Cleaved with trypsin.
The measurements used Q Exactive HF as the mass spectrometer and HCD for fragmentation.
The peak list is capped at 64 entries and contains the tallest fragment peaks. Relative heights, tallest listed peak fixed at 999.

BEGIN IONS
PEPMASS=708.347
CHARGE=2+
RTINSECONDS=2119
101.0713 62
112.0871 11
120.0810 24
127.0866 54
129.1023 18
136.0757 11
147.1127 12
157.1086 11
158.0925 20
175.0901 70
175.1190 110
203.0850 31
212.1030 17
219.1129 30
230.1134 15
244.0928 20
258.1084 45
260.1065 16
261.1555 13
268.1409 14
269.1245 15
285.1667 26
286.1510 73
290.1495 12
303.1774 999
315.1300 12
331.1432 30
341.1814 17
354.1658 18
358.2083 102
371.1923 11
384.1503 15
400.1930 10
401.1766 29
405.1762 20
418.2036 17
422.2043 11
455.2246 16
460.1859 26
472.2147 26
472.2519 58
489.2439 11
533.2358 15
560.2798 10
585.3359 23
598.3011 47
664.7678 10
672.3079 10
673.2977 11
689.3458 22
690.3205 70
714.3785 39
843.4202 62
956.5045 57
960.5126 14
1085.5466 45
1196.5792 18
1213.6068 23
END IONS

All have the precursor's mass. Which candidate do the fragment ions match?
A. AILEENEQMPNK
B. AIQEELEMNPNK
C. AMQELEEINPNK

AMQELEEINPNK (C). Count the b and y ions that match: 4 for A, 4 for B and 13 for C.

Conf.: 99%
Explained peaks: {"y1": 147.1127, "y2": 261.1555, "y3": 358.2083, "y4": 472.2519, "y5": 585.3359, "y6": 714.3785, "y7": 843.4202, "y8": 956.5045, "y9": 1085.5466, "y10": 1213.6068, "b2": 203.0850, "b3": 331.1432, "b4": 460.1859, "y1-18": 129.1023, "y3-17": 341.1814, "y4-17": 455.2246, "y10-17": 1196.5792, "y10-18^2": 598.3011, "a2": 175.0901, "int. QEL": 371.1923, "immonium Q": 101.0713}